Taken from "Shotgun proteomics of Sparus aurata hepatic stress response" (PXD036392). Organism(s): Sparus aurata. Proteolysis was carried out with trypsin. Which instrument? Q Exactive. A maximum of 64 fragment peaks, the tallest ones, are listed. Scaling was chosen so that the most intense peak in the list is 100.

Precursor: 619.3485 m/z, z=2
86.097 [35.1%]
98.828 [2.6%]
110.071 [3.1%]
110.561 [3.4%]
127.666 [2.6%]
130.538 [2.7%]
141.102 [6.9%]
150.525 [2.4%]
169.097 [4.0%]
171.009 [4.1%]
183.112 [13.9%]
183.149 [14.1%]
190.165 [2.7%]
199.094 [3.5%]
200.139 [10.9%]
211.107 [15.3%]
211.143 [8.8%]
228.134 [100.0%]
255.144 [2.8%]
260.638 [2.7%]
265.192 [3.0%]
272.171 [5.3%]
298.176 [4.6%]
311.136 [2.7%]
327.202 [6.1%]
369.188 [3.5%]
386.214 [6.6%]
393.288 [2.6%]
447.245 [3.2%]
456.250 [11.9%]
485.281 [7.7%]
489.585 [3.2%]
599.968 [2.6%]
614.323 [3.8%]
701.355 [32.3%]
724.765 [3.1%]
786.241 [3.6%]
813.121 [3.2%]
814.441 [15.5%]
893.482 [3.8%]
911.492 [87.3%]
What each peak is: y2 272.171 | y3 386.214 | y4 485.281 | y5 614.323 | y6 701.355 | y7 814.441 | y8 911.492 | y8 2+ 456.250 | b2 228.134 | b3 327.202 | y2-NH3 255.144 | y3-NH3 369.188 | y8-H2O 893.482 | y8-H2O 2+ 447.245 | b2-NH3 211.107 | a2 200.139 | internal-PL-CO 183.149 | internal-PL 211.143 | internal-PLS 298.176 | imm L/I 86.097
Assignment: LNVPLSEVNPR, 99%
PTMs: none
Formula: C54H92N16O17
Theoretical neutral mass: 1236.6826 Da
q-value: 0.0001
Protein's organism: Sparus aurata
Observed mass: 1236.682 Da
Residues whose order the peaks leave open: L1-N2, P10-R11